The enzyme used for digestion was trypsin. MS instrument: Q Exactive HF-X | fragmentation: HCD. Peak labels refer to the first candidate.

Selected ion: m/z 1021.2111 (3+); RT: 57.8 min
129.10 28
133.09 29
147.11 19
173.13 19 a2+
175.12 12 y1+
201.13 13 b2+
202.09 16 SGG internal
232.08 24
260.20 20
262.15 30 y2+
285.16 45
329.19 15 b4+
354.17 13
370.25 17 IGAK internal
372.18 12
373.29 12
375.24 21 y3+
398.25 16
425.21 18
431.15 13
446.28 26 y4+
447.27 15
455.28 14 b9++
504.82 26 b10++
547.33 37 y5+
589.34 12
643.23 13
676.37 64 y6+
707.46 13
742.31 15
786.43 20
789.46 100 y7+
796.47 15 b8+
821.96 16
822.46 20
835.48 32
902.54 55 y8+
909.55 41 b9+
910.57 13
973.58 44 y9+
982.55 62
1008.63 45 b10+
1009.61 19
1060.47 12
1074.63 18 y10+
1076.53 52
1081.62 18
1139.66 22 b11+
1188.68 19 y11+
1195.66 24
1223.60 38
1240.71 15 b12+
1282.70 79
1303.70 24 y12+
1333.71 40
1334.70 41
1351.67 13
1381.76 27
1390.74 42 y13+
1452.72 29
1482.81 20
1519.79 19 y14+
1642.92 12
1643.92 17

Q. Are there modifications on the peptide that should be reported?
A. None to report.

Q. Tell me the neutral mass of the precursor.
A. By the relation M = (m/z − 1.00728) × 3, M is 3060.611 Da.

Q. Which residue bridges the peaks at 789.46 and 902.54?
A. Gap: 113.08 | Match: leucine or isoleucine (L/I) | Residue mass: 113.08

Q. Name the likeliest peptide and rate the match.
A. SIGAKPIEIVMTSGGTESDNTAIIETALSR (confidence 0.99)
Likely also present: ELEAFTQFGSDLDAATQAK [z=2] - 147.11 [y1+], 372.18 [b3+], 447.27 [y4+], 589.34 [y6+], 1076.53 [y11+], 1223.60 [y12+], 1351.67 [y13+], 1452.72 [y14+]